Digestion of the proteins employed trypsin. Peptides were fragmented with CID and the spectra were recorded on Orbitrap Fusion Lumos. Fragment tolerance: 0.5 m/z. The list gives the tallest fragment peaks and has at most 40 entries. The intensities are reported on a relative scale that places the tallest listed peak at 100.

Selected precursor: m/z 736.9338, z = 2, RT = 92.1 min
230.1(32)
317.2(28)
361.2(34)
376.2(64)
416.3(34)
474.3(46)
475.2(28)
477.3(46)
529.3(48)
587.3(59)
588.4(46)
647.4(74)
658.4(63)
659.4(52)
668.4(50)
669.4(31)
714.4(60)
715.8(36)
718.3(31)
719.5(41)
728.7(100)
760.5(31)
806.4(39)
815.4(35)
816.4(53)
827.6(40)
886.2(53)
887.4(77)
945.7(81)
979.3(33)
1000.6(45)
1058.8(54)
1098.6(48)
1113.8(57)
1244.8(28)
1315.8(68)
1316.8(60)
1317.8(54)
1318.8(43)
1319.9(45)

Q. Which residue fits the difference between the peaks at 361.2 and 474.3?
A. For a gap of 113.1, the match is leucine or isoleucine (L/I), with residue mass 113.1.

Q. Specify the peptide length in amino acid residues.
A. 8 amino acid residues.

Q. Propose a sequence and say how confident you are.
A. (tmt)-MLLAFYEK(tmt) (99%)

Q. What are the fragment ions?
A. 376.2 y1 | 658.4 b4 | 587.3 b3 | 668.4 y3 | 474.3 b2 | 815.4 y4 | 361.2 b1